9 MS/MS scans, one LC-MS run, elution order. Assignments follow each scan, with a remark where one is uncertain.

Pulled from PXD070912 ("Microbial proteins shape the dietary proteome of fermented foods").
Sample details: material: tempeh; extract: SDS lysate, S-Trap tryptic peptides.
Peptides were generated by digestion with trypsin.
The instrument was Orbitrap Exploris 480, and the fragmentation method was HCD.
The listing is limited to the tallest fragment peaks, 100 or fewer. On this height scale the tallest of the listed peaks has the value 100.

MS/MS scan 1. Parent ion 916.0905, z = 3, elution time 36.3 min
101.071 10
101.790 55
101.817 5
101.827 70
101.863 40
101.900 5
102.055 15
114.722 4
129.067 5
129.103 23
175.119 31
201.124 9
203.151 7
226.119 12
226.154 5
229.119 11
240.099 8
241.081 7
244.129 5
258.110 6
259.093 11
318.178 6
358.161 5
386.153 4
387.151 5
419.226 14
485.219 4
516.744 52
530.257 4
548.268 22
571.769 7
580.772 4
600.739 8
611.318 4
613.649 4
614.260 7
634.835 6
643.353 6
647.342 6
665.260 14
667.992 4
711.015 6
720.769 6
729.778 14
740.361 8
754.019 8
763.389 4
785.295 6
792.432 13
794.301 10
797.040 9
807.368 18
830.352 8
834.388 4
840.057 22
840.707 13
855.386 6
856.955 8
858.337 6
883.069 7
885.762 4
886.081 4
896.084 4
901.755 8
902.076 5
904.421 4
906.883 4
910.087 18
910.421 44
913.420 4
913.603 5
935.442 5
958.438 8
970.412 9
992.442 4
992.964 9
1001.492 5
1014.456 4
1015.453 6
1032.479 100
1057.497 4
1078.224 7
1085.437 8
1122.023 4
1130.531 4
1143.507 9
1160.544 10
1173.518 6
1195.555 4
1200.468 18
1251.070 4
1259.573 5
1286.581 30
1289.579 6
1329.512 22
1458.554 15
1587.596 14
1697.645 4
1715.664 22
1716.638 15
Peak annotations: 175.119 -> y1 +R, 763.389 -> y6, 643.353 -> y10 2+, 792.432 -> y13 2+ +GQI, 856.955 -> y14 2+ +E, 1001.492 -> y16 2+ +C(+57.02)E, 1130.531 -> y18 2+ +EE, 797.040 -> y19 3+ +E, 1259.573 -> y20 2+ +E, 840.057 -> y20 3+, 883.069 -> y21 3+ +E, 229.119 -> b2 +VE, 358.161 -> b3 +E, 992.442 -> b16 2+, 1173.518 -> b19 2+ +PQH, 1286.581 -> b21 2+ +PE, 634.835 -> y10-NH3 2+, 992.964 -> y16-NH3 2+, 1057.497 -> y17-NH3 2+, 1122.023 -> y18-NH3 2+, 1251.070 -> y20-NH3 2+, 201.124 -> a2, 910.087 -> parent-H2O 3+, 910.421 -> parent-NH3 3+, 101.071 -> immonium Q, 102.055 -> immonium E
Best match: VEEEEEC(+57.02)EEGQIP(+15.99)RPRPQHPER (very weak); alternatively VEEEEEC(+57.02)EEGQIPRP(+15.99)RPQHPER (very weak)

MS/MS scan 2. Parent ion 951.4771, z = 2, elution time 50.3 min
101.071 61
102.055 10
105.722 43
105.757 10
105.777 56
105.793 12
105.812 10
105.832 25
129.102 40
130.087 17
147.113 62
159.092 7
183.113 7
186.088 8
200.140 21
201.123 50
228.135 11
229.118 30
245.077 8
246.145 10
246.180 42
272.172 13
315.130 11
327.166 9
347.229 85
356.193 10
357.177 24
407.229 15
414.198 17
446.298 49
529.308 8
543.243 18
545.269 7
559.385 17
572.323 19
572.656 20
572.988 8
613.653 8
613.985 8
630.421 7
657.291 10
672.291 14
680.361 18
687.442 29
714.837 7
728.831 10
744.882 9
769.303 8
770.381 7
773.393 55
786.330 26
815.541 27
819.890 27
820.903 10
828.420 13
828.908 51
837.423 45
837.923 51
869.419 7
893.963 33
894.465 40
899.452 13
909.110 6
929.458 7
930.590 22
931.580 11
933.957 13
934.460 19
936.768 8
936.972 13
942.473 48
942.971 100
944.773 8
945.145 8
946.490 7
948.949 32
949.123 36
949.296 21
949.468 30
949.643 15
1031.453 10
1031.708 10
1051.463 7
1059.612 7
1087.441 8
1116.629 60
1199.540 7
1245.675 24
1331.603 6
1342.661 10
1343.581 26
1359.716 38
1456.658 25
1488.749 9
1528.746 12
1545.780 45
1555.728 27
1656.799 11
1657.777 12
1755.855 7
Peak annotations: 147.113 -> y1 +K, 246.180 -> y2 +V, 347.229 -> y3 +T, 446.298 -> y4 +V, 559.385 -> y5 +I, 630.421 -> y6 +A, 687.442 -> y7 +G, 815.541 -> y8 +K, 1059.612 -> y10 +ED, 1116.629 -> y11 +G, 1245.675 -> y12 +E, 1359.716 -> y13 +N, 680.361 -> y13 2+, 1488.749 -> y14 +E, 744.882 -> y14 2+, 1545.780 -> y15 +G, 773.393 -> y15 2+, 837.423 -> y16 2+ +Q, 893.963 -> y17 2+ +L, 229.118 -> b2 +N(+0.98)L, 357.177 -> b3 +Q, 414.198 -> b4 +G, 543.243 -> b5 +E, 657.291 -> b6 +N, 786.330 -> b7 +E, 1343.581 -> b13, 672.291 -> b13 2+, 1456.658 -> b14 +I, 728.831 -> b14 2+, 1555.728 -> b15 +V, 1755.855 -> b17 +TV, 129.102 -> y1-H2O, 130.087 -> y1-NH3, 1528.746 -> y15-NH3, 828.420 -> y16-H2O 2+, 828.908 -> y16-NH3 2+, 769.303 -> b7-NH3, 819.890 -> b16-H2O 2+, 869.419 -> b17-H2O 2+, 201.123 -> a2, 942.473 -> parent-H2O 2+, 942.971 -> parent-NH3 2+, 186.088 -> QG internal, 245.077 -> ED internal, 315.130 -> QGE internal, 101.071 -> immonium Q, 102.055 -> immonium E, 837.923 -> y16 2+ isotope, 894.465 -> y17 2+ isotope
Best match: N(+0.98)LQGENEGEDKGAIVTVK (very strong)
Cleavages seen: 16 of 17

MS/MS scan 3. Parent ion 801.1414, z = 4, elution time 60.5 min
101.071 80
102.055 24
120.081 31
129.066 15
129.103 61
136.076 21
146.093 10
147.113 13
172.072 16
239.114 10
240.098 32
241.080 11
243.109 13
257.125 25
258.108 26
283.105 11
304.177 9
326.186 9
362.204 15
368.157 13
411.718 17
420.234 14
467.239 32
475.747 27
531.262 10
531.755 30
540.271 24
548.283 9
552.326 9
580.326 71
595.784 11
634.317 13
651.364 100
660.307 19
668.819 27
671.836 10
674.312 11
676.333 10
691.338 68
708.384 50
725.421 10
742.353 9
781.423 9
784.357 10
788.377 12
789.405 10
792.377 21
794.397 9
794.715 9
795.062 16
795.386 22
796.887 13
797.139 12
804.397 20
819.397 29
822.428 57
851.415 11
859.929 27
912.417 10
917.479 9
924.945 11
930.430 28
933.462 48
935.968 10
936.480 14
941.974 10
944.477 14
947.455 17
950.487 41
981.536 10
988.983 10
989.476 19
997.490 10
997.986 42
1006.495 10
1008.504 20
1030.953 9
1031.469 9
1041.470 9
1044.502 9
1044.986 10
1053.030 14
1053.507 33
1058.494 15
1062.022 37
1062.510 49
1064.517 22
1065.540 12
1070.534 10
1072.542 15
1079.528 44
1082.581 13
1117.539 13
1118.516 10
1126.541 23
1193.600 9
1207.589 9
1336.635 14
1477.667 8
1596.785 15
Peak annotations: 147.113 -> y1 +K, 362.204 -> y3 +SQ, 634.317 -> y6 +GSQ, 691.338 -> y7 +G, 819.397 -> y8 +Q, 947.455 -> y9 +Q, 1058.494 -> y10 +Q(-17.03), 1477.667 -> y13 +YQQ, 859.929 -> y15 2+ +LK, 933.462 -> y16 2+ +F, 997.986 -> y17 2+ +E, 1062.022 -> y18 2+ +Q, 1126.541 -> y19 2+ +E, 304.177 -> b2 +RF, 467.239 -> b3 +Y, 580.326 -> b4 +L, 651.364 -> b5 +A, 326.186 -> b5 2+, 708.384 -> b6 +G, 822.428 -> b7 +N, 411.718 -> b7 2+, 950.487 -> b8 +Q, 475.747 -> b8 2+, 1079.528 -> b9 +E, 540.271 -> b9 2+, 1207.589 -> b10 +Q, 1336.635 -> b11 +E, 668.819 -> b11 2+, 742.353 -> b12 2+ +F, 1596.785 -> b13 +L, 944.477 -> b15 2+ +KY, 1008.504 -> b16 2+ +Q, 1072.542 -> b17 2+ +Q, 795.062 -> b19 3+ +Q(-17.03)Q, 129.103 -> y1-H2O, 674.312 -> y7-NH3, 930.430 -> y9-NH3, 1041.470 -> y10-NH3, 851.415 -> y15-NH3 2+, 924.945 -> y16-NH3 2+, 988.983 -> y17-H2O 2+, 989.476 -> y17-NH3 2+, 1053.507 -> y18-NH3 2+, 1117.539 -> y19-H2O 2+, 1062.510 -> b9-NH3, 531.262 -> b9-H2O 2+, 531.755 -> b9-NH3 2+, 595.784 -> b10-NH3 2+, 660.307 -> b11-NH3 2+, 935.968 -> b15-NH3 2+, 552.326 -> a4, 796.887 -> parent-NH3 4+, 129.066 -> AG internal, 172.072 -> GN internal, 240.098 -> QQ(-17.03) internal, 243.109 -> NQ internal, 257.125 -> QQ internal, 258.108 -> QE internal, 368.157 -> QQQ(-17.03) internal, 548.283 -> KYQQ internal, 101.071 -> immonium Q, 102.055 -> immonium E, 120.081 -> immonium F, 136.076 -> immonium Y, 797.139 -> parent-NH3 4+ isotope
Best match: RFYLAGNQEQEFLKYQQQ(-17.03)QQGGSQSQK (weak); alternatively RFYLAGNQEQEFLKYQQQQ(-17.03)QGGSQSQK (very weak); alternatively RFYLAGNQEQEFLKYQQQQQ(-17.03)GGSQSQK (very weak)

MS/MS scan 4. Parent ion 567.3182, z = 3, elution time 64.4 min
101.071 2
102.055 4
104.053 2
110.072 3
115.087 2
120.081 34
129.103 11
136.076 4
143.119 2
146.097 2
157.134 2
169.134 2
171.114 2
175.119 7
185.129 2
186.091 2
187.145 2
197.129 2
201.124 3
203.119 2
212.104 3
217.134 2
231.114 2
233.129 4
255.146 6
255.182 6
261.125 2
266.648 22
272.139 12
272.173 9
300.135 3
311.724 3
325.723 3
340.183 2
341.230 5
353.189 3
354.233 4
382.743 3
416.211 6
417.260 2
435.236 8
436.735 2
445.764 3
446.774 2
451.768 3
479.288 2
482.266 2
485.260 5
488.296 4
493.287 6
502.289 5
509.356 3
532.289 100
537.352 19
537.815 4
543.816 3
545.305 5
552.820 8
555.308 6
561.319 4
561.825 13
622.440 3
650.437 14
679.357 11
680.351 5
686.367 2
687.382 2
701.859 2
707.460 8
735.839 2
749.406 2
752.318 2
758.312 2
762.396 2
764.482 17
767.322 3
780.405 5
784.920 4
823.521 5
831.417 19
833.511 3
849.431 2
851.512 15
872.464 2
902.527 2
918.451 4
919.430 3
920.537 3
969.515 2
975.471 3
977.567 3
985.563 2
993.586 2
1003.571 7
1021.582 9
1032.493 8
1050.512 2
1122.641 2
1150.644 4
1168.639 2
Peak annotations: 175.119 -> y1 +R, 272.173 -> y2 +P, 435.236 -> y3 +Y, 532.289 -> y4 +P, 266.648 -> y4 2+, 679.357 -> y5 +F, 340.183 -> y5 2+, 780.405 -> y6 +T, 849.431 -> y7 +S(-18.01), 1050.512 -> y10 +GGS, 680.351 -> y13 2+ +PVL, 185.129 -> b2 +LA, 341.230 -> b3 +R, 537.352 -> b5 +PV, 650.437 -> b6 +L, 325.723 -> b6 2+, 707.460 -> b7 +G, 354.233 -> b7 2+, 764.482 -> b8 +G, 382.743 -> b8 2+, 851.512 -> b9 +S, 920.537 -> b10 +S(-18.01), 1021.582 -> b11 +T, 1168.639 -> b12 +F, 255.146 -> y2-NH3, 762.396 -> y6-H2O, 831.417 -> y7-H2O, 416.211 -> y7-H2O 2+, 918.451 -> y8-H2O, 919.430 -> y8-NH3, 975.471 -> y9-H2O, 1032.493 -> y10-H2O, 749.406 -> y14-H2O 2+, 784.920 -> y15-H2O 2+, 833.511 -> b9-H2O, 417.260 -> b9-H2O 2+, 902.527 -> b10-H2O, 451.768 -> b10-H2O 2+, 1003.571 -> b11-H2O, 502.289 -> b11-H2O 2+, 1150.644 -> b12-H2O, 157.134 -> a2, 509.356 -> a5, 622.440 -> a6, 823.521 -> a9, 993.586 -> a11, 561.319 -> parent-H2O 3+, 143.119 -> LG-CO internal, 169.134 -> PV-CO internal, 171.114 -> LG internal, 197.129 -> PV internal, 233.129 -> PY-CO internal, 261.125 -> PY internal, 120.081 -> immonium F, 136.076 -> immonium Y
Best match: LARPVLGGSS(-18.01)TFPYPR (moderate)

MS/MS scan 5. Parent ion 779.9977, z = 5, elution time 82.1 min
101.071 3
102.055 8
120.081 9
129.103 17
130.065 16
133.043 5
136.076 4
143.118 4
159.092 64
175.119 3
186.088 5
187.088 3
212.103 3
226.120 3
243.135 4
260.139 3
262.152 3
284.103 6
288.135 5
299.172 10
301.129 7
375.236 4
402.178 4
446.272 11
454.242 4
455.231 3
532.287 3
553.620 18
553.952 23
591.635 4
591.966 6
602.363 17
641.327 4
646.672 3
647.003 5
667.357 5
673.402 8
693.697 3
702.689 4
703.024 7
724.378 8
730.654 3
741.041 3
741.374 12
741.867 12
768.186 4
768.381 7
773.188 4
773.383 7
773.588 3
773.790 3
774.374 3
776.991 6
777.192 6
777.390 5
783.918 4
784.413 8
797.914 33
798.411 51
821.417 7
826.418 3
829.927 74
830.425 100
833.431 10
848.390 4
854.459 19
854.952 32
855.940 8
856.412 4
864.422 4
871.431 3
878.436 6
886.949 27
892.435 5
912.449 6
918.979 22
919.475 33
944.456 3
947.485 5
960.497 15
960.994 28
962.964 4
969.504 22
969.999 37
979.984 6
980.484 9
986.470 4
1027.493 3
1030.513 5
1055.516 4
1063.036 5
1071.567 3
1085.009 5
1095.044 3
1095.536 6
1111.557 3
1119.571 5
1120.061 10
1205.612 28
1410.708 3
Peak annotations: 175.119 -> y1 +R, 262.152 -> y2 +S, 375.236 -> y3 +L, 446.272 -> y4 +A, 602.363 -> y6 +GV, 673.402 -> y7 +A, 833.431 -> y8 +C(+57.02), 1205.612 -> y11 +PFQ, 667.357 -> y12 2+ +K, 724.378 -> y13 2+ +N, 829.927 -> y15 2+ +PN, 553.620 -> y15 3+, 886.949 -> y16 2+ +N, 591.635 -> y16 3+, 979.984 -> y17 2+ +W, 1030.513 -> y18 2+ +T, 1095.044 -> y19 2+ +E, 186.088 -> b2 +NA, 299.172 -> b3 +L, 741.374 -> b14 2+, 797.914 -> b15 2+ +L, 854.459 -> b16 2+ +I, 918.979 -> b17 2+ +E, 969.504 -> b18 2+ +T, 646.672 -> b18 3+, 1119.571 -> b20 2+ +WN, 944.456 -> y9-NH3, 821.417 -> y15-NH3 2+, 878.436 -> y16-NH3 2+, 960.497 -> b18-H2O 2+, 960.994 -> b18-NH3 2+, 212.103 -> NP internal, 243.135 -> IE internal, 260.139 -> TW-CO internal, 288.135 -> TW internal, 301.129 -> WN internal, 402.178 -> TWN internal, 454.242 -> PNNK internal, 101.071 -> immonium Q, 102.055 -> immonium E, 120.081 -> immonium F, 133.043 -> immonium C(cam), 159.092 -> immonium W, 553.952 -> y15 3+ isotope, 591.966 -> y16 3+ isotope, 647.003 -> b18 3+ isotope, 798.411 -> b15 2+ isotope, 830.425 -> y15 2+ isotope, 919.475 -> b17 2+ isotope, 969.999 -> b18 2+ isotope, 980.484 -> y17 2+ isotope
Best match: NALKPDNRIESEGGLIETWNPNNKPFQC(+57.02)AGVALSR (very strong)
Cleavages seen: 19 of 34

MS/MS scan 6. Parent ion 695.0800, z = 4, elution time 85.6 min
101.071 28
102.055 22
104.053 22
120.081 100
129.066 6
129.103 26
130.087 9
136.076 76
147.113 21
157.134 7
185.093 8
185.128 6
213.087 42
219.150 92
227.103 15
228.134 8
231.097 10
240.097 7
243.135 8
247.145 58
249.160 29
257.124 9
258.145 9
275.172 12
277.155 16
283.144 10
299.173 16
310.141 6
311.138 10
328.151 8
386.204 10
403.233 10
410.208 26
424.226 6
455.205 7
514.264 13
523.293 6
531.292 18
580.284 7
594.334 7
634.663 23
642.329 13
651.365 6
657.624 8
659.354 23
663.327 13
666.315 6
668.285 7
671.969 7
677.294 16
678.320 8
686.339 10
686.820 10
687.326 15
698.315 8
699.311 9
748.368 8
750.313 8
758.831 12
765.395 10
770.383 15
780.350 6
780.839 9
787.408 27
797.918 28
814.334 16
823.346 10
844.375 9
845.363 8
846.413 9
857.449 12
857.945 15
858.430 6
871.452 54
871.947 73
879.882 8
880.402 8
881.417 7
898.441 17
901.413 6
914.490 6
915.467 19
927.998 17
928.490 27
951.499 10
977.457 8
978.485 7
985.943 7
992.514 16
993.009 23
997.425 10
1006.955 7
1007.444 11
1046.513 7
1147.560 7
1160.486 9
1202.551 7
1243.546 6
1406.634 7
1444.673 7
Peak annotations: 147.113 -> y1 +K, 275.172 -> y2 +Q, 403.233 -> y3 +Q, 531.292 -> y4 +Q, 659.354 -> y5 +Q, 787.408 -> y6 +Q, 915.467 -> y7 +Q, 1046.513 -> y8 +M, 1147.560 -> y9 +T, 698.315 -> y11 2+ +PE(+21.98), 844.375 -> y13 2+ +EY, 1006.955 -> y16 2+ +PDI, 247.145 -> b2 +VF, 410.208 -> b3 +Y, 523.293 -> b4 +L, 594.334 -> b5 +A, 765.395 -> b7 +GN, 129.103 -> y1-H2O, 130.087 -> y1-NH3, 258.145 -> y2-NH3, 386.204 -> y3-NH3, 514.264 -> y4-NH3, 642.329 -> y5-NH3, 770.383 -> y6-NH3, 898.441 -> y7-NH3, 748.368 -> b7-NH3, 219.150 -> a2, 129.066 -> AG internal, 157.134 -> LA-CO internal, 185.093 -> PD-CO internal, 185.128 -> LA internal, 213.087 -> PD internal, 243.135 -> IE internal, 249.160 -> YL-CO internal, 257.124 -> QQ internal, 277.155 -> YL internal, 283.144 -> FY-CO internal, 311.138 -> FY internal, 424.226 -> FYL internal, 101.071 -> immonium Q, 102.055 -> immonium E, 104.053 -> immonium M, 120.081 -> immonium F, 136.076 -> immonium Y
Best match: VFYLAGNPDIEYPETMQQQQQQK with a sodium ion in place of a proton (+21.982 Da) (unlocalised) (strong)

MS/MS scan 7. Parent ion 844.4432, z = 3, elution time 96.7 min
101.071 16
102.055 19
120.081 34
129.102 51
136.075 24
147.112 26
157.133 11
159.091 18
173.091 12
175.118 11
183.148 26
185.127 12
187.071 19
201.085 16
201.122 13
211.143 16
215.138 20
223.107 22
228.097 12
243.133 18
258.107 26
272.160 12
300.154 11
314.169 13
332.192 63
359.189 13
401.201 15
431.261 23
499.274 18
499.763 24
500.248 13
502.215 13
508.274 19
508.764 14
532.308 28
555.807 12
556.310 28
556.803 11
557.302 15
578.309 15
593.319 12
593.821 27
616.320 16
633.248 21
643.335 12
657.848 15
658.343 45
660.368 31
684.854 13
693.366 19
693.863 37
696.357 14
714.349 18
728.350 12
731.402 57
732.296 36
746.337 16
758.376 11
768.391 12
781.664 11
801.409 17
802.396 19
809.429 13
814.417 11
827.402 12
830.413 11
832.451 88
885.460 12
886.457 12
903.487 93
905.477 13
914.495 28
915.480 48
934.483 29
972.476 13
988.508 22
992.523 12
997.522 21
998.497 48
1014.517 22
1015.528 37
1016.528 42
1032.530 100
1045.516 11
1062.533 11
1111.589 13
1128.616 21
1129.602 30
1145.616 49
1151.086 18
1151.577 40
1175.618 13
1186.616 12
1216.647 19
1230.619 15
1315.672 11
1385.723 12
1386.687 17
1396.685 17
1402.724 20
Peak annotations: 147.112 -> y1 +K, 332.192 -> y3 +GQ, 431.261 -> y4 +V, 532.308 -> y5 +T, 660.368 -> y6 +Q, 731.402 -> y7 +A, 832.451 -> y8 +T, 903.487 -> y9 +A, 1032.530 -> y10 +E, 1145.616 -> y11 +L, 1216.647 -> y12 +A, 1402.724 -> y14 +GE, 359.189 -> b4, 616.320 -> b6 +KE, 802.396 -> b8 +N(+0.98)A, 915.480 -> b9 +I, 1016.528 -> b10 +T, 508.764 -> b10 2+, 1129.602 -> b11 +I, 1186.616 -> b12 +G, 593.821 -> b12 2+, 1315.672 -> b13 +E, 658.343 -> b13 2+, 1386.687 -> b14 +A, 693.863 -> b14 2+, 129.102 -> y1-H2O, 643.335 -> y6-NH3, 886.457 -> y9-NH3, 1014.517 -> y10-H2O, 228.097 -> b3-H2O, 300.154 -> b6-NH3 2+, 998.497 -> b10-H2O, 499.763 -> b10-H2O 2+, 500.248 -> b10-NH3 2+, 1111.589 -> b11-H2O, 556.310 -> b11-H2O 2+, 556.803 -> b11-NH3 2+, 684.854 -> b14-H2O 2+, 157.133 -> AI-CO internal, 173.091 -> AT internal, 185.127 -> AI internal, 187.071 -> N(+0.98)A internal, 201.085 -> EA internal, 201.122 -> TV internal, 215.138 -> IT internal, 243.133 -> LE internal, 258.107 -> GEA internal, 272.160 -> SAI internal, 314.169 -> EAL internal, 401.201 -> N(+0.98)AIT internal, 101.071 -> immonium Q, 102.055 -> immonium E, 557.302 -> b11-NH3 2+ isotope
Best match: SSAIKEN(+0.98)AITIGEALEATAQTVGQK (moderate)

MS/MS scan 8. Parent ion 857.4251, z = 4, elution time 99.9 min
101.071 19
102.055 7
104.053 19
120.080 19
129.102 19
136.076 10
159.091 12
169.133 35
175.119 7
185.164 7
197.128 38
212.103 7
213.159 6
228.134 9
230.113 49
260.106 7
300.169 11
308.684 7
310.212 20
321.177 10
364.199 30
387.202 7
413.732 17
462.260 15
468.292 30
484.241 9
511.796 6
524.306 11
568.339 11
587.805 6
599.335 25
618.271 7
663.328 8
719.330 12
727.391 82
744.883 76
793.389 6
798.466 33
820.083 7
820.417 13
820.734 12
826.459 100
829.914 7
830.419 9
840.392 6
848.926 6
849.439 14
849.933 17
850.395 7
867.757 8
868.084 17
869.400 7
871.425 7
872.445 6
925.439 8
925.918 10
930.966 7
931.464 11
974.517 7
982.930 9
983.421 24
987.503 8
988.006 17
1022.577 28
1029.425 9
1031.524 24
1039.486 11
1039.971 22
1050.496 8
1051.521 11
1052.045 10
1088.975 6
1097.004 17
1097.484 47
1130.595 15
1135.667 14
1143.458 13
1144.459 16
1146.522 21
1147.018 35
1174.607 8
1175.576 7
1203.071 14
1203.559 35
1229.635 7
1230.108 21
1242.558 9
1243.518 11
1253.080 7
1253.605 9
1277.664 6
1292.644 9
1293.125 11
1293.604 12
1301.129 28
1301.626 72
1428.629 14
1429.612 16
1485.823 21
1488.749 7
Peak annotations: 321.177 -> y3 +SSK, 484.241 -> y4 +Y, 869.400 -> y7 +EQQ, 1029.425 -> y8 +C(+57.02), 1144.459 -> y9 +N(+0.98), 1243.518 -> y10 +V, 1429.612 -> y11 +W, 840.392 -> y13 2+ +HL, 925.918 -> y15 2+ +GN, 982.930 -> y16 2+ +N, 1039.486 -> y17 2+ +L, 1097.004 -> y18 2+ +D, 1146.522 -> y19 2+ +V, 1203.071 -> y20 2+ +L, 1301.129 -> y22 2+ +PV, 867.757 -> y22 3+, 468.292 -> b4, 599.335 -> b5 +M, 300.169 -> b5 2+, 727.391 -> b6 +Q, 364.199 -> b6 2+, 826.459 -> b7 +V, 413.732 -> b7 2+, 462.260 -> b8 2+ +P, 1022.577 -> b9 +V, 511.796 -> b9 2+, 1135.667 -> b10 +L, 568.339 -> b10 2+, 129.102 -> y1-H2O, 798.466 -> a7, 310.212 -> PVL internal, 524.306 -> PVLVD internal, 101.071 -> immonium Q, 102.055 -> immonium E, 104.053 -> immonium M, 136.076 -> immonium Y, 159.091 -> immonium W, 868.084 -> y22 3+ isotope, 1147.018 -> y19 2+ isotope, 1301.626 -> y22 2+ isotope
Best match: RTPLMQVPVLVDLNGNHLWVN(+0.98)C(+57.02)EQQYSSK (moderate); alternatively RTPLMQVPVLVDLN(+0.98)GNHLWVNC(+57.02)EQQYSSK (very weak); alternatively RTPLMQVPVLVDLNGN(+0.98)HLWVNC(+57.02)EQQYSSK (very weak)

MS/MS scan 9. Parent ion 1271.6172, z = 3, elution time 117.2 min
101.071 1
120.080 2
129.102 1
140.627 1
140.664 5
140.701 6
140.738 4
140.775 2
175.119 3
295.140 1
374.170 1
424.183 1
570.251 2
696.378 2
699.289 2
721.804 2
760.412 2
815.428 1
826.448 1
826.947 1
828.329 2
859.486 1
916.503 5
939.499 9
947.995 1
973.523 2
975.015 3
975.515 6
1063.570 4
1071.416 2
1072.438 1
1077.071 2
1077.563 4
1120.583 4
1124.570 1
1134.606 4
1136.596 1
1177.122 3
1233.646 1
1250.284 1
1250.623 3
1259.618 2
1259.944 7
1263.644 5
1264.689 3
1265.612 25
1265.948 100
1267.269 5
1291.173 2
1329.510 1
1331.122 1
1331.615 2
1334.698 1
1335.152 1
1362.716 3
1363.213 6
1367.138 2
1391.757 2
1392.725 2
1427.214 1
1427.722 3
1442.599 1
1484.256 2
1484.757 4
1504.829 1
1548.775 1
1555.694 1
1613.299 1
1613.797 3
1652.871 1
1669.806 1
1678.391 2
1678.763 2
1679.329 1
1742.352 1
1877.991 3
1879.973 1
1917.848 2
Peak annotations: nothing assigned
Best match: not identified